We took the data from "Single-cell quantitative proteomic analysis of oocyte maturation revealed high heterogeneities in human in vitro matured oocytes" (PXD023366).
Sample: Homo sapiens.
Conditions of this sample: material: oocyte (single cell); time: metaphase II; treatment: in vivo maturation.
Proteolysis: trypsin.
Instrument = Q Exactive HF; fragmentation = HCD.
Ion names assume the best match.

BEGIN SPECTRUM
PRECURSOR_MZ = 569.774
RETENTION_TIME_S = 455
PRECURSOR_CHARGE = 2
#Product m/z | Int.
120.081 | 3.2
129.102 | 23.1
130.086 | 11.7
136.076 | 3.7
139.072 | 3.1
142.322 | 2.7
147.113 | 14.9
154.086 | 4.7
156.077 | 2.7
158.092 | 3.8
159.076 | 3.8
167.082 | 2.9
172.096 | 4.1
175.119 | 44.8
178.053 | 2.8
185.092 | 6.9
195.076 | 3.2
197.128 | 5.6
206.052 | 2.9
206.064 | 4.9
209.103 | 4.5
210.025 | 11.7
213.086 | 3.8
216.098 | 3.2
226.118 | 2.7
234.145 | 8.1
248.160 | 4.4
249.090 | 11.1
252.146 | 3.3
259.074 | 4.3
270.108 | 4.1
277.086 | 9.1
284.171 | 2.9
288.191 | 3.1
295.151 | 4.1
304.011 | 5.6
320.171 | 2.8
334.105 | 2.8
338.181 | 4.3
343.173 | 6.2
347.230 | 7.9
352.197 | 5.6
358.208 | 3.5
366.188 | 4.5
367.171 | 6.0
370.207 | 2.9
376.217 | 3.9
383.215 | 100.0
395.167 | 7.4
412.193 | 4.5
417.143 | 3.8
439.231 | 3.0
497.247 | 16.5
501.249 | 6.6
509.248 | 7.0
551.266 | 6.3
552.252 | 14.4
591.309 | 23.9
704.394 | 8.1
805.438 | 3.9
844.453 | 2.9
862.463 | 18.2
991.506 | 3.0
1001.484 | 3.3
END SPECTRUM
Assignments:
* 147.113 = y1 +K
* 248.160 = y2 +T
* 376.217 = y3 +Q
* 591.309 = y5 +SQ
* 704.394 = y6 +I
* 805.438 = y7 +T
* 862.463 = y8 +G
* 991.506 = y9 +E
* 277.086 = b2 +M(ox)E
* 334.105 = b3 +G
* 129.102 = y1-H2O
* 130.086 = y1-NH3
* 358.208 = y3-H2O
* 844.453 = y8-H2O
* 213.086 = b2-CH4SO
* 259.074 = b2-H2O
* 270.108 = b3-CH4SO
* 417.143 = b4-H2O
* 249.090 = a2
Rank 1: M(ox)EGTISQQTK
How sure: 0.99
Mods: oxidation on M1 | Formula: C45H79N13O19S | Matched intensity: 31% | Bonds covered: 8 of 9 | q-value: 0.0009 | Precursor neutral mass: 1137.533 Da | Residues the ladder does not order: S6-Q7